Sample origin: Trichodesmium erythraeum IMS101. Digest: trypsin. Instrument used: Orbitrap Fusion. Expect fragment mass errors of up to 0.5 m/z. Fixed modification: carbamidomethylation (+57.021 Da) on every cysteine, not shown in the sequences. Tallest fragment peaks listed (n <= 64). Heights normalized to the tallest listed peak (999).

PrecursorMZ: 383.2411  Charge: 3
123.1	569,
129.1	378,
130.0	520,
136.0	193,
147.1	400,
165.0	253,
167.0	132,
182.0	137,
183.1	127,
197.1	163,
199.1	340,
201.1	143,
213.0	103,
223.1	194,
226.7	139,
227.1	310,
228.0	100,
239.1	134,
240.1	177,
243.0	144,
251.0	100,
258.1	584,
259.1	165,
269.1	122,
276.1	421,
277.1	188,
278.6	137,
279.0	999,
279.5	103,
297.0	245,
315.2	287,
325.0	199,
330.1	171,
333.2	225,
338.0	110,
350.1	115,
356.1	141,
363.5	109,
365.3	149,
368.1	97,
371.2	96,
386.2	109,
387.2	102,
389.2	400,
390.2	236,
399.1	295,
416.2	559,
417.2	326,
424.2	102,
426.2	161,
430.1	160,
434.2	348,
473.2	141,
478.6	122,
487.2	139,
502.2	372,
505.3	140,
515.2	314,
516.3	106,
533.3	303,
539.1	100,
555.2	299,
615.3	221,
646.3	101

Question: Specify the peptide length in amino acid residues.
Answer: Residue count: 10.

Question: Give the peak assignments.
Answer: 147.1 = y1+; 276.1 = y2+; 389.2 = y3+; 502.2 = y4+; 615.3 = y5+; 333.2 = b3+; 167.0 = b3++; 434.2 = b4+; 533.3 = b5+; 646.3 = b6+; 129.1 = y1-H2O+; 416.2 = b4-H2O+; 258.1 = b5-H2O++ or y2-H2O+; 371.2 = y3-H2O+ or b7-H2O++

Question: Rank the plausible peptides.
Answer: KGFTVLLLEK 99%